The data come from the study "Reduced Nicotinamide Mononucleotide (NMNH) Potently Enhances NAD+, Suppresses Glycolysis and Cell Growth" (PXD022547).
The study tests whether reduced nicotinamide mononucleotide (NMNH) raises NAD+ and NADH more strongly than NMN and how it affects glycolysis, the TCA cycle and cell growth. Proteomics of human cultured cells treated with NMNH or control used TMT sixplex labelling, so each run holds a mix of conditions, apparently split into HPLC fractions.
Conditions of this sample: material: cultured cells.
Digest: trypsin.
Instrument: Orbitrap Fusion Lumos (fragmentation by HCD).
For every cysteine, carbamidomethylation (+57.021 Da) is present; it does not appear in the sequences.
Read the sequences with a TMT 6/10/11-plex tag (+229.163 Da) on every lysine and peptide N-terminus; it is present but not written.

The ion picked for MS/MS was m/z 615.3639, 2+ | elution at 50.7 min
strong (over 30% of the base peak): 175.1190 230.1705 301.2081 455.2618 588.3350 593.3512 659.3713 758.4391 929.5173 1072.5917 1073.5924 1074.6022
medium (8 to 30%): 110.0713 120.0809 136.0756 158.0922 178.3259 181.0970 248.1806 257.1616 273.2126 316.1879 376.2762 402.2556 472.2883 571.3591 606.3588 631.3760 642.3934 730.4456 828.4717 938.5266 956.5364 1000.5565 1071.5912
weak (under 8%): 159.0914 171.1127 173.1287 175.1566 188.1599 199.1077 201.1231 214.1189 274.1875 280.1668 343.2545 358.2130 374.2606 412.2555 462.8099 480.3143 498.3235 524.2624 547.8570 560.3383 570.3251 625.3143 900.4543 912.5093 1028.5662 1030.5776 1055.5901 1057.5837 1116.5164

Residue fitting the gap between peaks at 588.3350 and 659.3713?
A gap of 71.0363 fits alanine (A), residue mass 71.0371.

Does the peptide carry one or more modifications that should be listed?
No, nothing to report.

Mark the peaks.
- y1 +R, 175.1190
- y2 +V, 274.1875
- y4 +PT, 472.2883
- y5 +V, 571.3591
- y6 +A, 642.3934
- y7 +W, 828.4717
- y8 +T, 929.5173
- b1 +A, 301.2081
- b2 +T, 402.2556
- b3 +W, 588.3350
- b4 +A, 659.3713
- b5 +V, 758.4391
- b7 +PT, 956.5364
- y1-NH3, 158.0922
- y2-NH3, 257.1616
- y4-NH3, 455.2618
- b3-H2O, 570.3251
- b7-H2O, 938.5266
- a1, 273.2126
- a2, 374.2606
- a3, 560.3383
- a4, 631.3760
- a5, 730.4456
- parent-H2O^2+, 606.3588
- int. AV, 171.1127
- int. TV-CO, 173.1287
- int. PT-H2O, 181.0970
- int. PT, 199.1077
- int. TV, 201.1231
- W immonium, 159.0914
- cleaved tag, 230.1705

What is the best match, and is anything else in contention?
ATWAVPTVR - 99%

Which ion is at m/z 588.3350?
The ion b3 gives the peak at m/z 588.3350; it corresponds to the first 3 residues (ATW), charge 1+.

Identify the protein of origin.
Integrator complex assembly factor BRAT1 (BRAT1, Q6PJG6), residues 112 to 120.

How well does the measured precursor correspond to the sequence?
That is an error of +0.1 ppm, since the calculated m/z is 615.3638.